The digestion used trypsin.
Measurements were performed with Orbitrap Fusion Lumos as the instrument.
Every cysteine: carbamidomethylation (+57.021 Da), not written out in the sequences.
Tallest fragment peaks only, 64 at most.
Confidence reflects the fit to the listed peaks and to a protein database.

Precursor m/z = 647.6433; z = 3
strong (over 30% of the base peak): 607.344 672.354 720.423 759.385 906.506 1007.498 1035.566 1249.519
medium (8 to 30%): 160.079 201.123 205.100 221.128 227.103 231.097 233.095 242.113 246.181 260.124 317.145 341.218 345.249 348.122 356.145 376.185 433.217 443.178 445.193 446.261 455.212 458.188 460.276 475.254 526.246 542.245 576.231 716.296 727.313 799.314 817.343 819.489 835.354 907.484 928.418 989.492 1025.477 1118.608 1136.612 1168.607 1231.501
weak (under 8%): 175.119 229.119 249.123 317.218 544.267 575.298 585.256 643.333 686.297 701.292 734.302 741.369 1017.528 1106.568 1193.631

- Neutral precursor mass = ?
  In daltons, 1939.908, from (m/z − 1.00728) × 3.

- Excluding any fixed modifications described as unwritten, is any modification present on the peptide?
  None to report.

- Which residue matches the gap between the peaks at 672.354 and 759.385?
  The residue mass of serine (S) is 87.032, which matches the gap of 87.031.

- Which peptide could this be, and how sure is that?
  - MTDLDSATVTFSPEEVAK [99%]

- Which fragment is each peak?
  201.123 is y2-NH3 | 205.100 is a2 | 233.095 is b2 | 242.113 is int(SAT-H2O) | 260.124 is int(SAT) | 317.218 is y3 | 348.122 is b3 | 356.145 is int(PEE) | 443.178 is int(SPEE) | 445.193 is int(TDLD) | 446.261 is y4 | 455.212 is int(PEEV) | 526.246 is int(PEEVA) | 575.298 is y5 | 576.231 is b5 | 672.354 is y6 | 716.296 is b7-H2O | 734.302 is b7 | 741.369 is y7-H2O | 759.385 is y7 | 817.343 is b8-H2O | 835.354 is b8 | 989.492 is y9-H2O | 1007.498 is y9 | 1106.568 is y10

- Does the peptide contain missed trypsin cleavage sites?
  None.

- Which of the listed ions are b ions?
  b2, b3, b5, b7 and b8.

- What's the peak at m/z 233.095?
  Assignment for m/z 233.095: b2, i.e. the first 2 residues (MT), charge 1+.

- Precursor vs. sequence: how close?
  Compared with the calculated m/z (647.6434), the error amounts to -0.2 ppm.